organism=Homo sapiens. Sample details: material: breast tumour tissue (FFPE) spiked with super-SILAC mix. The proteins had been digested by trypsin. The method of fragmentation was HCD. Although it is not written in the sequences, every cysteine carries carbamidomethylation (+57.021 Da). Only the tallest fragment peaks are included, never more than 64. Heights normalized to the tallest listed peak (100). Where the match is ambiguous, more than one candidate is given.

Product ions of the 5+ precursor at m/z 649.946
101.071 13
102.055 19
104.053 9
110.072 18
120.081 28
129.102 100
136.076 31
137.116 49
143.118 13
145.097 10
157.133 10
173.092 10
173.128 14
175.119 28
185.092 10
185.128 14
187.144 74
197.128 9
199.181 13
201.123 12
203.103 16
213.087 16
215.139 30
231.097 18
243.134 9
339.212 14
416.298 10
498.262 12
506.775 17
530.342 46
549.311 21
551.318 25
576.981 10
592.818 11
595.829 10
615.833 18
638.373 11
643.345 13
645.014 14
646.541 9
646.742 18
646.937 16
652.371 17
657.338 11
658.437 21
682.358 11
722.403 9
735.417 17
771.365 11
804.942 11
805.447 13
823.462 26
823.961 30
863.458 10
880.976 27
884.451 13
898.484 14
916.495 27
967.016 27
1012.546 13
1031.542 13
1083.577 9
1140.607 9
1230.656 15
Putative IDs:
* KLQRELEDATETADAMNREVSSLKNKLR - 90%
Calculated mass: 3244.6834 Da; Bonds covered: 11 of 27; Taxon: Homo sapiens; Precursor neutral mass: 3244.694 Da; Residues the ladder does not order: K1-D8, A15-L23, K26-L27
Assigned peaks: 530.342 (y4) | 823.961 (y14++ 13C) | 175.119 (y1) | 967.016 (y17++) | 916.495 (y16++) | 880.976 (y15++) | 823.462 (y14++) | 658.437 (y5) | 549.311 (y14+++) | 102.055 (immonium E) | 646.742 (parent-NH3^5 13C) | 506.775 (b8++) | 646.937 (parent-NH3^5 13C2) | 645.014 (y17+++) | 1012.546 (b8) | 101.071 (immonium Q) | 1031.542 (y18++) | 498.262 (b8-NH3++) | 657.338 (b11++) | 592.818 (b10++) | 416.298 (y3) | 1083.577 (b9) | 646.541 (parent-NH3^5) | 104.053 (immonium M)